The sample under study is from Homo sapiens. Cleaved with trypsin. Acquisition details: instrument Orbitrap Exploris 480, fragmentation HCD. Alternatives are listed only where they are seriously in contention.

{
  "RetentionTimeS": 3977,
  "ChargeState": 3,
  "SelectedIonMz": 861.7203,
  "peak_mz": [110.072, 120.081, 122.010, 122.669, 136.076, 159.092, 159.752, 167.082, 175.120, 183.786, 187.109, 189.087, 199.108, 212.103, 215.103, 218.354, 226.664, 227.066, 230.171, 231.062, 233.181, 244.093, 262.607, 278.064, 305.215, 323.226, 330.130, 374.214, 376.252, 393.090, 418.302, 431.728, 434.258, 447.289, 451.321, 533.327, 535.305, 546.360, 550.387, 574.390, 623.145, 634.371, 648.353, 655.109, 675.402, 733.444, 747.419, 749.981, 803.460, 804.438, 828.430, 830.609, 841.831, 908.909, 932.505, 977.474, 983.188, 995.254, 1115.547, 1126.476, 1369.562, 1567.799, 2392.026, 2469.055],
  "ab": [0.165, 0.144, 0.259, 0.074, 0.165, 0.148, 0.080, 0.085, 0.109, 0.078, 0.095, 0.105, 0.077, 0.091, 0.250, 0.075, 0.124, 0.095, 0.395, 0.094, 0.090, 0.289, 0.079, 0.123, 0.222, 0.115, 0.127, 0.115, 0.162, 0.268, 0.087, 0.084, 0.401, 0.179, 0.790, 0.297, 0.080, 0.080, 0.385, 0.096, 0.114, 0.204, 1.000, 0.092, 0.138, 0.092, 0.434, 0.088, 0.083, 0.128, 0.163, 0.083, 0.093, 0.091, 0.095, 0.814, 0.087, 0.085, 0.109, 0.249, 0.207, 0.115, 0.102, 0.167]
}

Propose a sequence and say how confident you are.
(+304.21)-EVDVDDC(+45.99)QDVASEC(+45.99)EVK(+304.21)
Reliability: high

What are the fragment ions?
451.321: y1 | 550.387: y2 | 828.430: y4 | 1115.547: y7 | 434.258: b1 | 533.327: b2 | 648.353: b3 | 747.419: b4 | 977.474: b6 | 1126.476: b7 | 1369.562: b9 | 187.109: internal VD-CO | 215.103: internal VD | 231.062: internal DD | 244.093: internal QD | 278.064: internal C(+45.99)Q | 330.130: internal DVD | 393.090: internal DC(+45.99)Q | 305.215: cleaved tag

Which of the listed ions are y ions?
y1, y2, y4 and y7.

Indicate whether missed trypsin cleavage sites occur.
The peptide contains none.

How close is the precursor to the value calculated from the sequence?
From the calculated m/z, 861.7241, an error of -4.4 ppm follows.